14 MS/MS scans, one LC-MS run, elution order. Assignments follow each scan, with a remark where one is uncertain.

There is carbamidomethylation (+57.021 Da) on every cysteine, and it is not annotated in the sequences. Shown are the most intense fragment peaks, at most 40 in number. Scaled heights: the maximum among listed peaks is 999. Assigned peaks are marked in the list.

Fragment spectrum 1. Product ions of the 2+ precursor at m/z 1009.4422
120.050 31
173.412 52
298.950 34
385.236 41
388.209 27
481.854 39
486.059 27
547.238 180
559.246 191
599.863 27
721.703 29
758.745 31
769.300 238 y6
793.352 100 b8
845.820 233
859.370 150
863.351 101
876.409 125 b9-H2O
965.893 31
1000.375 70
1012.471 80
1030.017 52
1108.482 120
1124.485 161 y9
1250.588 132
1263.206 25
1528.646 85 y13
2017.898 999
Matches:
1. LTSTSTSDTQNINNS[Phospho]AQR, 0.60
2. another sequence or form, 0.40

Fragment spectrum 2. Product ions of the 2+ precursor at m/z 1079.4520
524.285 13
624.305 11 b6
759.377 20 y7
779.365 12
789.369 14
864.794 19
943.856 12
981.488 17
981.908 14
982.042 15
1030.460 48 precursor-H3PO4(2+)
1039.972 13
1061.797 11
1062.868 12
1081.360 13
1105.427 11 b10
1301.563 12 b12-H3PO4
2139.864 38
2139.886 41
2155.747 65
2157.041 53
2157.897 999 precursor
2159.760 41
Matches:
1. SPPREGS[Phospho]QGELT[Phospho]PANSQSR, 0.30
2. S[Phospho]PPREGSQGELT[Phospho]PANSQSR, 0.25
3. another sequence or form, 0.45
The peaks do not settle the modification site.

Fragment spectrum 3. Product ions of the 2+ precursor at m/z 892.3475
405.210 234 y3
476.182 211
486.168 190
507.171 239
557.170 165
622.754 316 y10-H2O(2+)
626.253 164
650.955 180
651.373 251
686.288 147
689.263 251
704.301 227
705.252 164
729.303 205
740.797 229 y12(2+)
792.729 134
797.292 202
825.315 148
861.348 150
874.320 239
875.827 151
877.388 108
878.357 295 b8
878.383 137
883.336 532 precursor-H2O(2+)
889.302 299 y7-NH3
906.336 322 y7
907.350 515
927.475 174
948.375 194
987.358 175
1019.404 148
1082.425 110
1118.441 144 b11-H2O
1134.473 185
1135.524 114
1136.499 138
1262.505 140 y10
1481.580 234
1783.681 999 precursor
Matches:
1. SSESMENINSGY[Phospho]ETR, 0.85
2. another sequence or form, 0.15

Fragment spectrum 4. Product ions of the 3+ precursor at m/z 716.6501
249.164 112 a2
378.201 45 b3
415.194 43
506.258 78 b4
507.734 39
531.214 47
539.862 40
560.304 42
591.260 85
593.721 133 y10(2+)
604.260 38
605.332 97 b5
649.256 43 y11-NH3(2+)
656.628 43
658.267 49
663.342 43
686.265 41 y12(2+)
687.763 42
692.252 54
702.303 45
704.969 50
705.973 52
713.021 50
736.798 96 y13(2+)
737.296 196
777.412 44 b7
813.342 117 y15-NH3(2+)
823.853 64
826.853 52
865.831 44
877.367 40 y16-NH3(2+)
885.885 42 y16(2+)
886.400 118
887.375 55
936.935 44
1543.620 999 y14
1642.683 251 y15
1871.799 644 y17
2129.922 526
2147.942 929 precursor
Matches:
1. YLTQVATGQPHEGSSY[Phospho]SSR, 0.85
2. another sequence or form, 0.15

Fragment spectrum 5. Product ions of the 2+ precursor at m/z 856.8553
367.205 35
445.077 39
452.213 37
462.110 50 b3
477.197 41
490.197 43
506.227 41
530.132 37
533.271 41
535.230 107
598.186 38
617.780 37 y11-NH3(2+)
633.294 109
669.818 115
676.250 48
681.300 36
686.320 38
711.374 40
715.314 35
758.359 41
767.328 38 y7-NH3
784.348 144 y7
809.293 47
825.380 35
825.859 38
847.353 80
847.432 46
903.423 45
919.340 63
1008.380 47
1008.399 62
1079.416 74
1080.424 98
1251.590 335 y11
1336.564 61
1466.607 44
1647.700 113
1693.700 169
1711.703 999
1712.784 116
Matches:
1. YMS[Phospho]PEQISSQDYGK, 0.50
2. Y[Phospho]MSPEQISSQDYGK, 0.10
3. another sequence or form, 0.40
The peaks do not settle the modification site.

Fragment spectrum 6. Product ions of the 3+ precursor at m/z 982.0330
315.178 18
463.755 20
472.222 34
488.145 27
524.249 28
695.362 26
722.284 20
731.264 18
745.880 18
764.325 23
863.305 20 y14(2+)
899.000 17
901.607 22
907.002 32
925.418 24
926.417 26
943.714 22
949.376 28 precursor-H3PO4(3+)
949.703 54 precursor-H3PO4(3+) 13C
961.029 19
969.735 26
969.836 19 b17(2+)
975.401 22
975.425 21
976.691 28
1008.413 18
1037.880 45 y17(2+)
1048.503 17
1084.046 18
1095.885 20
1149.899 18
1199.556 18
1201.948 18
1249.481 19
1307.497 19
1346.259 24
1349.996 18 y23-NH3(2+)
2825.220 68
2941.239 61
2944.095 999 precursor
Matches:
1. VEENPDADSDFDAKS[Phospho]S[Phospho]ADDEIEETR, 0.25
2. VEENPDADSDFDAKS[Phospho]SADDEIEET[Phospho]R, 0.10
3. VEENPDADSDFDAKSS[Phospho]ADDEIEET[Phospho]R, 0.10
4. VEENPDADS[Phospho]DFDAKS[Phospho]SADDEIEETR, 0.05
5. another sequence or form, 0.50
The peaks do not settle the modification site.

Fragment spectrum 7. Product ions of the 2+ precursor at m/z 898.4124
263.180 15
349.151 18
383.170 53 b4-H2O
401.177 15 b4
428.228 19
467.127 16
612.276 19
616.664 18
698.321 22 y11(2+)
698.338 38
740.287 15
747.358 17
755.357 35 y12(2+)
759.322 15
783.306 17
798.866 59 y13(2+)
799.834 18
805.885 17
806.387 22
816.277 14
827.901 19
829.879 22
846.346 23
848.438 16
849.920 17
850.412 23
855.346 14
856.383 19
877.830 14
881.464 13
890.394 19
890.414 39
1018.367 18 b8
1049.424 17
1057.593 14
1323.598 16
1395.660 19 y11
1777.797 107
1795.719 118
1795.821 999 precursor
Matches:
1. AQSNPY[Phospho]YNGPHLNLK, 0.45
2. AQSNPYY[Phospho]NGPHLNLK, 0.45
The peaks do not settle the modification site.

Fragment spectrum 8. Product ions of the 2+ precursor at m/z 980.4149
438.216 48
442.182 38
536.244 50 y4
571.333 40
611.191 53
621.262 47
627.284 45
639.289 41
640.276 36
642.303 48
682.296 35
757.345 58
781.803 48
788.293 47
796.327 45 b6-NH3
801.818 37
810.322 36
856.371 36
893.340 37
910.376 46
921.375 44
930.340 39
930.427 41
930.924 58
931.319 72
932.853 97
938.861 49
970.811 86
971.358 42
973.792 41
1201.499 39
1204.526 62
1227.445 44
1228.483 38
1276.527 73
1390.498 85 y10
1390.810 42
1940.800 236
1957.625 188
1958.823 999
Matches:
1. QITQVY[Phospho]GFYDECQTK, 0.30
2. QITQVYGFY[Phospho]DECQTK, 0.25
3. QITQVYGFYDECQT[Phospho]K, 0.05
4. another sequence or form, 0.40
The peaks do not settle the modification site.

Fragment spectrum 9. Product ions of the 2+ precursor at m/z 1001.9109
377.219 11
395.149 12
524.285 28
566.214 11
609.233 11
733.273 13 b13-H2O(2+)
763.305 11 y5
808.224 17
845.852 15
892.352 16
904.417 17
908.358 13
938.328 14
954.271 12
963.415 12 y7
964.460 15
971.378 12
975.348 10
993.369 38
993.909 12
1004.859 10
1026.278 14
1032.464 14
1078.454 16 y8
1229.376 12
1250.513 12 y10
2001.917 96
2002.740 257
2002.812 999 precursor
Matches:
1. HAQDTAEGDDVTY[Phospho]MLEK, 0.90

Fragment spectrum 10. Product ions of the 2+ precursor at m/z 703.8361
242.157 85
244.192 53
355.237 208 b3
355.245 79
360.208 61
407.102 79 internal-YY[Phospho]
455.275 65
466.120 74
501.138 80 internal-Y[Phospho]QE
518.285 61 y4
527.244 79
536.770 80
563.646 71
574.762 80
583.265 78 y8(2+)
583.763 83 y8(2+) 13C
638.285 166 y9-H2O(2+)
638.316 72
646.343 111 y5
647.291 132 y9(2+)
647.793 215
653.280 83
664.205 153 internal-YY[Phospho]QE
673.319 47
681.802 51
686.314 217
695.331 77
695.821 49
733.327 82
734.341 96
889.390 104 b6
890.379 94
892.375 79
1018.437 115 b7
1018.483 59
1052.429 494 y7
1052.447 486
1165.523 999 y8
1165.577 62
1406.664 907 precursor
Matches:
1. LQIYY[Phospho]QELEK, 0.60
2. LQIY[Phospho]YQELEK, 0.35
The peaks do not settle the modification site.

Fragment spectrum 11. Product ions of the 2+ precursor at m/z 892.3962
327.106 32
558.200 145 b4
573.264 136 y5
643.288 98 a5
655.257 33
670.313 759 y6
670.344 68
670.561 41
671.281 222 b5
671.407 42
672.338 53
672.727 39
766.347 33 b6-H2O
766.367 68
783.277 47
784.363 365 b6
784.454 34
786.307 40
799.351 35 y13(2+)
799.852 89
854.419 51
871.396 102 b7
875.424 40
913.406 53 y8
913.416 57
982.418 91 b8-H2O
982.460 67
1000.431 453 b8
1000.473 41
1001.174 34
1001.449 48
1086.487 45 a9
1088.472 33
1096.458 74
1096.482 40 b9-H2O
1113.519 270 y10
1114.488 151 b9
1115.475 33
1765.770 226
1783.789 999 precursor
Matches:
1. SVY[Phospho]QLLSENPPDGER, 0.98

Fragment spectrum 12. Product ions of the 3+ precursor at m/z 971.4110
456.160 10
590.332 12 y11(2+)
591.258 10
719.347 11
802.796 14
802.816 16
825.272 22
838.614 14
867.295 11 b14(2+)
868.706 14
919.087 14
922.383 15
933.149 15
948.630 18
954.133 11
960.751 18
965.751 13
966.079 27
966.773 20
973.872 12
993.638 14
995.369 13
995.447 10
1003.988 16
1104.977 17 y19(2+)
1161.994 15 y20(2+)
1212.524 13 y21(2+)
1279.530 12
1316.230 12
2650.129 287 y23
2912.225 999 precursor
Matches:
1. FDPETNSDDACTY[Phospho]HPGVPVFHDALK, 0.55
2. another sequence or form, 0.45

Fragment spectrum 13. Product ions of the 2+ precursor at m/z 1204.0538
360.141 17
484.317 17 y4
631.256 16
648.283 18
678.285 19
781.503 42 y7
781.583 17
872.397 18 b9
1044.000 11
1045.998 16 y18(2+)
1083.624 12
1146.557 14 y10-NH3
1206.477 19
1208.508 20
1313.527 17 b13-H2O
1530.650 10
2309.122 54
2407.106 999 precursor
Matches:
1. SGTAETEPVEQDSS[Phospho]QPSLPLVR, 0.40
2. SGTAETEPVEQDS[Phospho]SQPSLPLVR, 0.15
3. another sequence or form, 0.45
The peaks do not settle the modification site.

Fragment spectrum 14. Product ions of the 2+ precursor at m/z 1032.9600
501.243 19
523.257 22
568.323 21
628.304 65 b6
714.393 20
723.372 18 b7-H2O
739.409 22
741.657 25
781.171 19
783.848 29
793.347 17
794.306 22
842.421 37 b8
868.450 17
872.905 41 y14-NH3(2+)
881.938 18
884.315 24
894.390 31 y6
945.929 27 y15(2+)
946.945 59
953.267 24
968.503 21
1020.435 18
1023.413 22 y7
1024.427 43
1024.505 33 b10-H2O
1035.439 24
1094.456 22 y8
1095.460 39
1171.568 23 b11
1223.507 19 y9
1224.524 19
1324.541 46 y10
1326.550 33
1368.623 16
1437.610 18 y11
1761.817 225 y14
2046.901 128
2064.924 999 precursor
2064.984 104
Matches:
1. SSEPVQLTEAETEY[Phospho]FVR, 0.95

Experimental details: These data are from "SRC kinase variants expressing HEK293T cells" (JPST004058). The sample is from Homo sapiens. Sample conditions: strain: HEK293T; material: cell lysate; extract: TiO2 phosphopeptide enrichment. The protein sample was treated with trypsin for digestion.